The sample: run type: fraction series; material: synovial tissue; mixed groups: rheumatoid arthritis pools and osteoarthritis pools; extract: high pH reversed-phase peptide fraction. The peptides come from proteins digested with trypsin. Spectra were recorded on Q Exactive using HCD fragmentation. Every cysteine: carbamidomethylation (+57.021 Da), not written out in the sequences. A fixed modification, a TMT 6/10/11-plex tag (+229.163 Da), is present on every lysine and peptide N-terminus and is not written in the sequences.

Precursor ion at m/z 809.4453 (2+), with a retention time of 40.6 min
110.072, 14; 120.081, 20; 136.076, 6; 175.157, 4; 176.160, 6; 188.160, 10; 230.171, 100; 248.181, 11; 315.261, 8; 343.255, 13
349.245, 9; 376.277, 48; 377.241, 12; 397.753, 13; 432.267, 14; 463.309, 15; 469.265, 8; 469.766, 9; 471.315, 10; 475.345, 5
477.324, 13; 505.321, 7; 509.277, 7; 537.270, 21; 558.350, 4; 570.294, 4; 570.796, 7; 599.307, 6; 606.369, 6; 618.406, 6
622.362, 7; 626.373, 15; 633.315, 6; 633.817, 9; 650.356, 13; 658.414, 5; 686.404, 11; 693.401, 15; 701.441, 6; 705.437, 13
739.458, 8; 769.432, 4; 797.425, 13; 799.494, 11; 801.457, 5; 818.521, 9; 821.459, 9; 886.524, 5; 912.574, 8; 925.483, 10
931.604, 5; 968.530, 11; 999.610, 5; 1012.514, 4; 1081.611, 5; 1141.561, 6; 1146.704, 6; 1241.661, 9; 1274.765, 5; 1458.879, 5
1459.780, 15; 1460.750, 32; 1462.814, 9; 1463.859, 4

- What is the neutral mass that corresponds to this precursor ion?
  (m/z − 1.00728) × 2 = 1616.876 Da.

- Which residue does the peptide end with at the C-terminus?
  It is lysine (K).

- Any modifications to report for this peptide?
  No, there is none to report.

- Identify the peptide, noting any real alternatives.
  FCLFQSETK
Estimated probability: 0.99

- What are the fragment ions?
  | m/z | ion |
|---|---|
| 120.081 | Imm-F |
| 230.171 | whole tag |
| 349.245 | a1 |
| 376.277 | y1 |
| 377.241 | b1 |
| 477.324 | y2 |
| 509.277 | a2 |
| 537.270 | b2 |
| 606.369 | y3 |
| 622.362 | a3 |
| 650.356 | b3 |
| 693.401 | y4 |
| 769.432 | a4 |
| 797.425 | b4 |
| 821.459 | y5 |
| 925.483 | b5 |
| 968.530 | y6 |
| 1012.514 | b6 |
| 1081.611 | y7 |
| 1141.561 | b7 |